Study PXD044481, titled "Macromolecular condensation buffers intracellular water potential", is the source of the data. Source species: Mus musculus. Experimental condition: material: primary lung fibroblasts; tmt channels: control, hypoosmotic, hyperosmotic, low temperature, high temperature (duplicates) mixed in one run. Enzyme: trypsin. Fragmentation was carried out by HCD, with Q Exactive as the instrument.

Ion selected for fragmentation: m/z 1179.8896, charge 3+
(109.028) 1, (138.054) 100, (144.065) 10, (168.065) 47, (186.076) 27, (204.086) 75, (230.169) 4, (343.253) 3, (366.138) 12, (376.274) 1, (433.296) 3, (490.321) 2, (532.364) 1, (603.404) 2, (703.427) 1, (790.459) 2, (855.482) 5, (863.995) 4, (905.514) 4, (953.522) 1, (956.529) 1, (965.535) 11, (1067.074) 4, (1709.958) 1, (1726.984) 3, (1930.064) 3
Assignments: 138.054 (HexNAc fragment oxonium) | 204.086 (HexNAc oxonium) | 168.065 (HexNAc-2H2O oxonium) | 186.076 (HexNAc-H2O oxonium) | 366.138 (HexHexNAc oxonium) | 965.535 (Y1++) | 144.065 (HexNAc fragment oxonium) | 230.169 (intact tag) | 1067.074 (Y2++) | 863.995 (Y0++) | 1930.064 (Y1) | 433.296 (y2) | 343.253 (b1) | 1726.984 (Y0) | 490.321 (b2) | 790.459 (y6) | 603.404 (b3) | 376.274 (y1) | 703.427 (y5) | 532.364 (y3) | 953.522 (y7)
Interpretation: (+229.16)-LFLGNYSGNVGK(+229.16) carrying about 1810 Da of N-glycan of unsettled composition, taking the precursor as the M+1 isotope peak - 0.90